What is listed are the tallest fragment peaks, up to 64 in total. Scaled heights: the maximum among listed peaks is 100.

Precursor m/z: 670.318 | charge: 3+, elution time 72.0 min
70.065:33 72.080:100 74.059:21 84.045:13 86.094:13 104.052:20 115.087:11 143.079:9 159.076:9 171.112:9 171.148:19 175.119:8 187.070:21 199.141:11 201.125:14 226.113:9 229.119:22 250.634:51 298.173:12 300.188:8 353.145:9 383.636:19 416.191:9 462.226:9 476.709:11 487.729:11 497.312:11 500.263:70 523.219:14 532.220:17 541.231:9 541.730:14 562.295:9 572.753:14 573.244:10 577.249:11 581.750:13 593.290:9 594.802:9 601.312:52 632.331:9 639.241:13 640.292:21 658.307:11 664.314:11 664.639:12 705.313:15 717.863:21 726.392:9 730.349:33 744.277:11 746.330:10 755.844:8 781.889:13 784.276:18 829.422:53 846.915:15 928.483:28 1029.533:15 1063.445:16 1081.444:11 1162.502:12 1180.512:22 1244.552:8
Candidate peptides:
1) EGMEESVPVTVVETPPMR + a sodium ion in place of a proton (+21.982 Da) (site open) (confidence 0.90)
Taxon: Haloferax mediterranei
Fragment matches: 175.12 is y_1; 500.26 is y_4; 250.63 is y_4 2+; 601.31 is y_5; 730.35 is y_6; 829.42 is y_7; 928.48 is y_8; 1029.53 is y_9; 781.89 is y_14 2+; 187.07 is b_2; 784.28 is b_7; 1081.44 is b_10; 1180.51 is b_11; 1063.45 is b_10-H2O; 1162.50 is b_11-H2O; 159.08 is a_2; 664.31 is precursor-H2O 3+; 664.64 is precursor-NH3 3+; 229.12 is int(VE); 298.17 is int(PVT); 300.19 is int(VTV); 70.07 is Imm-P; 72.08 is Imm-V; 74.06 is Imm-T; 84.05 is Imm-E-H2O; 104.05 is Imm-M

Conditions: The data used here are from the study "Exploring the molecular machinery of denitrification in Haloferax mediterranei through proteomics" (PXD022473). organism=Haloferax mediterranei ATCC 33500. Conditions of this sample: strain: R-4 (ATCC 33500); material: membrane fraction (detergent micelles); genotype: wild type; treatment: anaerobic with 50 mM nitrate (denitrifying); time: 6 days anaerobic incubation; medium: 20% salt water with 0.5% yeast extract; extract: Triton X-100 solubilised membrane proteins; method: reversed-phase peptide LC, positive ESI QTOF, Auto MS/MS. Cleavage enzyme: trypsin. Which fragmentation method? CID.